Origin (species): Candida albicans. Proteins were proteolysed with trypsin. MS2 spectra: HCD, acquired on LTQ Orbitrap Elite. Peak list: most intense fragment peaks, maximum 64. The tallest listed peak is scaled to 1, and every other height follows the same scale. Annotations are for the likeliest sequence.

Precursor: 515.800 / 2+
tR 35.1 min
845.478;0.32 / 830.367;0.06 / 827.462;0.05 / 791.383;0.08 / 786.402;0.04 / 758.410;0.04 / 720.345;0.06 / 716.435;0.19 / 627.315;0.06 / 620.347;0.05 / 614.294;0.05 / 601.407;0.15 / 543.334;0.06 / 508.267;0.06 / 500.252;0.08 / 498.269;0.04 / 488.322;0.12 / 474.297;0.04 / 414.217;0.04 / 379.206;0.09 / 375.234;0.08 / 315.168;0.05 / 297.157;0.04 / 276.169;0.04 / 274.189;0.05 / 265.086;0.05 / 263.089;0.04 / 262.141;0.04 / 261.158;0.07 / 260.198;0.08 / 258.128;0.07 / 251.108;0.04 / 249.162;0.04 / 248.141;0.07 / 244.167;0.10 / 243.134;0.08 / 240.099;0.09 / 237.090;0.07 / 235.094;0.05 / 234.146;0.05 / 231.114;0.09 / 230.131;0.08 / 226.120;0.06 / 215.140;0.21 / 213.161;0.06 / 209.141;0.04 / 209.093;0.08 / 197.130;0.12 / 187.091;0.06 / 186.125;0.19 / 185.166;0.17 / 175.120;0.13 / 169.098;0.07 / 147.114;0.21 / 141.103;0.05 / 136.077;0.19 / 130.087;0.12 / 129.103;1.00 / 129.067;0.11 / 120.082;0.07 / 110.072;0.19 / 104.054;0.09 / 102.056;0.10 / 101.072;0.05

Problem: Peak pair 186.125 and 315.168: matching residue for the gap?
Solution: A residue mass of 129.043, that of glutamate (E), matches the observed gap of 129.043.

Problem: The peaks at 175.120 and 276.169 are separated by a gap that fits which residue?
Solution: Subtraction gives 101.049, which matches the residue mass of threonine (T) (101.048).

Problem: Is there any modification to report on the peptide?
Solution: No, nothing to report.

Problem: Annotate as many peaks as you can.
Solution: [(175.120, "y1 +R"), (276.169, "y2 +T"), (375.234, "y3 +V"), (488.322, "y4 +L"), (601.407, "y5 +L"), (716.435, "y6 +D"), (845.478, "y7 +E"), (186.125, "b2 +GK"), (315.168, "b3 +E"), (827.462, "y7-H2O"), (169.098, "b2-NH3"), (297.157, "b3-H2O"), (102.056, "imm. E")]

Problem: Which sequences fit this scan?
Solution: GKEDLLVTR, very strong

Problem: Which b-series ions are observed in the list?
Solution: b2 and b3.

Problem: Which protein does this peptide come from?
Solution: rRNA 2'-O-methyltransferase fibrillarin (NOP1, Q5A0V9), residues 90 to 98.